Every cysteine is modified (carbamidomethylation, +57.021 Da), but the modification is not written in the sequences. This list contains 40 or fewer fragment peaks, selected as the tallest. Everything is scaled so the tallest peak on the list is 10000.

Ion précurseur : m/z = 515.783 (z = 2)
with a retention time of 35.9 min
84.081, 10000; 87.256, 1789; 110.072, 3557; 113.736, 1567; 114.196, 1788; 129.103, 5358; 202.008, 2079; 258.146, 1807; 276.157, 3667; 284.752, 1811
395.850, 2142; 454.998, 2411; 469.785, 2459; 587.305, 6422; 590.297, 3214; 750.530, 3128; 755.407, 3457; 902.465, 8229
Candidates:
  KPFAPVDEK	highly likely, 90%
Explained intensity: 60% | Bond coverage: 3 of 8 | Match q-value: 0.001 | Precursor neutral mass: 1029.551 Da | Order not fixed by the main ion series: P2-A4, P5-D7, E8-K9
Fragment assignments:
m/z 84.08: imm. K-NH3
m/z 902.47: y8
m/z 587.31: y5
m/z 129.10: y1-H2O
m/z 276.16: y2
m/z 755.41: b7
m/z 258.15: y2-H2O

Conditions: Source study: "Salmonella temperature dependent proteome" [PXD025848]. The sample was obtained from Salmonella enterica subsp. enterica serovar Typhimurium str. 14028S. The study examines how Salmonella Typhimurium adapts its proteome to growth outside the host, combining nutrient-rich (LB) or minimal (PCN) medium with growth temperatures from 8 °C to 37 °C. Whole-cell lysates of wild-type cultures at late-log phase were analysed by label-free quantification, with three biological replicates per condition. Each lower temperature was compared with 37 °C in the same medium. Sample details: strain: 14028s (NCTC 12023); genotype: wild type; material: whole cell lysate; treatment: growth temperature 20 °C; medium: LB medium. The protease here was trypsin. Spectra from Q Exactive.